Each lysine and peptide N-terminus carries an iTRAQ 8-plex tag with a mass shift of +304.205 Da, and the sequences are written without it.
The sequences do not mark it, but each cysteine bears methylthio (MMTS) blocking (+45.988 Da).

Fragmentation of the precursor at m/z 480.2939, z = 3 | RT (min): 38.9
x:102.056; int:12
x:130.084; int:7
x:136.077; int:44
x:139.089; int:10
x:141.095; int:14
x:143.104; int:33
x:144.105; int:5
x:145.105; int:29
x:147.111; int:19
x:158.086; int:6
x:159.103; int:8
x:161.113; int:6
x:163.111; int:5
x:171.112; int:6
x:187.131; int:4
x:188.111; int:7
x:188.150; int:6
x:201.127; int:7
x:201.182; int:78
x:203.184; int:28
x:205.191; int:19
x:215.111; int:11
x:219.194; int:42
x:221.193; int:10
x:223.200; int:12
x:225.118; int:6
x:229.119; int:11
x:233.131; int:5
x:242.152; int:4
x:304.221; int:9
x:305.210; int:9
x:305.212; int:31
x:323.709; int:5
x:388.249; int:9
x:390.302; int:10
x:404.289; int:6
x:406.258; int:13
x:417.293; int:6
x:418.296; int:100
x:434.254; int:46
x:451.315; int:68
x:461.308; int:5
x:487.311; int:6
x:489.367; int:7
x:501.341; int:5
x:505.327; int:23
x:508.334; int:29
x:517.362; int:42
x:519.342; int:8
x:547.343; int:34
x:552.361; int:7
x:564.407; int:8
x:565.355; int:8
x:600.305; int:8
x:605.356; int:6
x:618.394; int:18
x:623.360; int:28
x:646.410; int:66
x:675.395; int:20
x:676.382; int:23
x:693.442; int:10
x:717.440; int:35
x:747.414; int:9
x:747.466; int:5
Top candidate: LVEAVDGK - 0.90; or IVEAVDGK - 0.05
I/L variants: identical fragment masses.
Modified residues: only the fixed ones; Formula: C50[13C]14H111N15[15N]2O19; Measured neutral mass: 1437.860 Da
Labelled peaks, taking the likeliest candidate: Imm-E = 102.06 | whole tag = 305.21 | a1 = 390.30 | b1 = 418.30 | y1 = 451.32 | a2 = 489.37 | y2 = 508.33 | b2 = 517.36 | y3-H2O = 605.36 | y3 = 623.36 | b3 = 646.41 | b4 = 717.44

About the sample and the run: The sample comes from Homo sapiens. Sample details: strain: Calu-3; material: cells. Enzyme used for proteolysis: trypsin. MS/MS acquired on TripleTOF 5600.